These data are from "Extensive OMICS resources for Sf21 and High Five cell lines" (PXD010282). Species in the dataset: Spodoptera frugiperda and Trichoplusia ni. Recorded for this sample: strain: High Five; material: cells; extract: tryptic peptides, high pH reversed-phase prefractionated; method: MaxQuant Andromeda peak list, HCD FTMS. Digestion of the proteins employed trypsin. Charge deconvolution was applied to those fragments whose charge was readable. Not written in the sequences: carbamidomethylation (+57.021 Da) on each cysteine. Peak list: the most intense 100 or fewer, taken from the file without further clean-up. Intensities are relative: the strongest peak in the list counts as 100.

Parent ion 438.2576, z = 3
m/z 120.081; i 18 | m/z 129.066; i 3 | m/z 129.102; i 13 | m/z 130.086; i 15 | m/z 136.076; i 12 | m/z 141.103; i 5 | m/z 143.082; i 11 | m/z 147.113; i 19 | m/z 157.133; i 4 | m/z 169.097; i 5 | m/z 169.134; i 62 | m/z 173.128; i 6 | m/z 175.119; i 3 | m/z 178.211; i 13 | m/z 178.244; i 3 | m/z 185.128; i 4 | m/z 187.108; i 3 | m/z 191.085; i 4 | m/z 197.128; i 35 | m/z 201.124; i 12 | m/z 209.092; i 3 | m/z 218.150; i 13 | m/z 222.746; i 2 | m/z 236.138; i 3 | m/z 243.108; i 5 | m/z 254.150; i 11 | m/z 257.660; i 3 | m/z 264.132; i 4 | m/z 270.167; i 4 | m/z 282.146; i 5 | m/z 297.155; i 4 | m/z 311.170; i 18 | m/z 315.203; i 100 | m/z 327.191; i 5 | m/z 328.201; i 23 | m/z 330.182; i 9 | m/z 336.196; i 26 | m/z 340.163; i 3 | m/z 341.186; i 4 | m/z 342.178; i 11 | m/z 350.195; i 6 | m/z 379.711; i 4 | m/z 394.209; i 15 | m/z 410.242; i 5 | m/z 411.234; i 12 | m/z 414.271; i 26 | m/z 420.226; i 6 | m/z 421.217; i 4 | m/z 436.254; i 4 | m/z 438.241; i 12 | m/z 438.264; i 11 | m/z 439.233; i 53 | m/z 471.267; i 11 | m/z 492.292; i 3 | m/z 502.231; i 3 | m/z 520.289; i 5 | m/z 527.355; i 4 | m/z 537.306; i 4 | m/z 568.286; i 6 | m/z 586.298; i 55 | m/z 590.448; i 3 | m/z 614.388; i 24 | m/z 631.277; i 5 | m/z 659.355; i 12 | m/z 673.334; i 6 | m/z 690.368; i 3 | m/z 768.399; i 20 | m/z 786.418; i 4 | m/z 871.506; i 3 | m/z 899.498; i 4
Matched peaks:
147.113  y1 +K
218.150  y2 +A
315.203  y3 +P
414.271  y4 +V
527.355  y5 +L
614.388  y6 +S
471.267  b4
236.138  b4++
586.298  b5 +D
350.195  b6++ +L
786.418  b7 +S
899.498  b8 +L
129.102  y1-H2O
130.086  y1-NH3
201.124  y2-NH3
568.286  b5-H2O
341.186  b6-H2O++
768.399  b7-H2O
871.506  a8
141.103  int(PA-CO)
169.097  int(PA)
169.134  int(VP-CO)
197.128  int(VP)
Sequence: RKADDLSLVPAK, secure, 99%
Modifications: none | Chemical formula: C57H101N17O18 | Calculated monoisotopic mass: 1311.7510 Da | Matched intensity: 53% | Backbone bonds with an ion: 8 of 11 | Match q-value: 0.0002 | From protein: U5 small nuclear ribonucleoprotein 40 kDa protein (LOC113503864, A0A7E5WNS6) | Neutral mass: 1311.751 Da